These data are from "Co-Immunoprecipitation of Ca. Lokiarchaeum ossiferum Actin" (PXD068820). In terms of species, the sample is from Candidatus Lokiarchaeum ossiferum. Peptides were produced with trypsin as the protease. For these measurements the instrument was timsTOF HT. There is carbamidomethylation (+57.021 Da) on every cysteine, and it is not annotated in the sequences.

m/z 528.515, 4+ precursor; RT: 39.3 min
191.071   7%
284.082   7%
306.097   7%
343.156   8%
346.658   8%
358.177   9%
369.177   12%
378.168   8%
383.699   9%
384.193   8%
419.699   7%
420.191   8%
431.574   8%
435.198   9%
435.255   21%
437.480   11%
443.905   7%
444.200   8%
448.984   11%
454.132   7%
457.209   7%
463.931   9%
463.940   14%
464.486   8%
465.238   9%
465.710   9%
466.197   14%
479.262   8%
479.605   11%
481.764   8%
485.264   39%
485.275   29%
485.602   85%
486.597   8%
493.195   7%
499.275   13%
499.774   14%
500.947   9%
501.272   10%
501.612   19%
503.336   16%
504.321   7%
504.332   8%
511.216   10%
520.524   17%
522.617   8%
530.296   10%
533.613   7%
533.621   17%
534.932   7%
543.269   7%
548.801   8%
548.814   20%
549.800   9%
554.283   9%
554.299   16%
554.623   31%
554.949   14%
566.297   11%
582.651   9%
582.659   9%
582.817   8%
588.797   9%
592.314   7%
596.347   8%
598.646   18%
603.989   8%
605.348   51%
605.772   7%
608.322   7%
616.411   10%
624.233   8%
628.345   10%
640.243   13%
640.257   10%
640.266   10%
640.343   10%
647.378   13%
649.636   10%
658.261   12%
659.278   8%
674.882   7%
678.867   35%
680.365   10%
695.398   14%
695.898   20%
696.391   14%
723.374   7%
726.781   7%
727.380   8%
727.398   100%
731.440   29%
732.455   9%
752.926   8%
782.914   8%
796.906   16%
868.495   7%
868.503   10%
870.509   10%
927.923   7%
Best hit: EGDLNEPM(+15.99)LVEHDLSIRK (99%)
Mods: oxidation on M8
Monoisotopic mass: 2110.0365 Da
Intensity explained: 34%
Bonds covered: 11 of 17
From protein: 3-ketoacyl-CoA thiolase (NEF87_001314, A0ABY6HRC0)
Protein positions: 224-241
Taxon: Candidatus Lokiarchaeum
Order not shown by the fragments: E1-D3, N5-E6, S15-K18
Peak annotations: 503.336 (y4) | 616.411 (y5) | 731.440 (y6) | 868.503 (y7) | 499.275 (y8++) | 548.814 (y9++) | 605.348 (y10++) | 678.867 (y11++) | 727.398 (y12++) | 485.264 (y12+++) | 566.297 (y14+++) | 603.989 (y15+++) | 658.261 (b6) | 596.347 (y10-H2O++) | 695.398 (y12-CH4SO++) | 782.914 (y13-H2O++) | 511.216 (b5-H2O) | 640.257 (b6-H2O) | 358.177 (int. PM(+15.99)L) | 479.262 (int. LVEH) | 499.774 (y8++ isotope) | 695.898 (y12-CH4SO++ isotope)